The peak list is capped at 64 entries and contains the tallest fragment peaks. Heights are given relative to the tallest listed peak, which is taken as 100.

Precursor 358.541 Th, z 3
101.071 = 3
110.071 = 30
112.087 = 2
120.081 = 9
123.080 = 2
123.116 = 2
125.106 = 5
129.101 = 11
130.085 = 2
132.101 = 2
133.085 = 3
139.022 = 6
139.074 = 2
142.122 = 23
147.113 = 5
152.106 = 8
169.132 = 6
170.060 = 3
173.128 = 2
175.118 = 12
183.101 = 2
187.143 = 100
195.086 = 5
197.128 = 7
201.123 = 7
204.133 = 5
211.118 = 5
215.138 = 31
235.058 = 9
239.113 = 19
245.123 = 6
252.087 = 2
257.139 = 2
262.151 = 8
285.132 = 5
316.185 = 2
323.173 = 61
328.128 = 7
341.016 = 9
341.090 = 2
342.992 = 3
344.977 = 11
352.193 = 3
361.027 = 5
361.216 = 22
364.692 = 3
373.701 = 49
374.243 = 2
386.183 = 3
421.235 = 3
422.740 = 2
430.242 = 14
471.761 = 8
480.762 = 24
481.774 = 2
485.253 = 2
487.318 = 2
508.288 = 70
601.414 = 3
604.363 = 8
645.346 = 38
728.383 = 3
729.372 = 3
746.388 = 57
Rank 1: LTITHFVSR [99%]
Modifications: none
Chemical formula: C49H80N14O13
Intensity explained: 78%
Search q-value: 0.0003
Neutral mass: 1072.601 Da
Identified fragments: 110.071 Imm-H, 112.087 Imm-R-NH3, 120.081 Imm-F, 175.118 y1, 187.143 a2, 197.128 b2-H2O, 211.118 int. TH-CO, 215.138 b2, 239.113 int. TH, 245.123 y2-NH3, 257.139 int. HF-CO, 262.151 y2, 285.132 int. HF, 316.185 int. TIT, 323.173 y5^2+, 352.193 int. ITH, 361.216 y3, 364.692 y6-H2O^2+, 373.701 y6^2+, 386.183 int. THF, 421.235 y7-H2O^2+, 430.242 y7^2+, 471.761 y8-H2O^2+, 480.762 y8^2+, 508.288 y4, 645.346 y5, 728.383 y6-H2O, 729.372 y6-NH3, 746.388 y6

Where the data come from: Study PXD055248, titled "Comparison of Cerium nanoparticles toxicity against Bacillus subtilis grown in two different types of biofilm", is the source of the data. Organism: Bacillus subtilis. Sample details: strain: NCIB3610. Protein cleavage by trypsin. What were the spectra measured on? Q Exactive.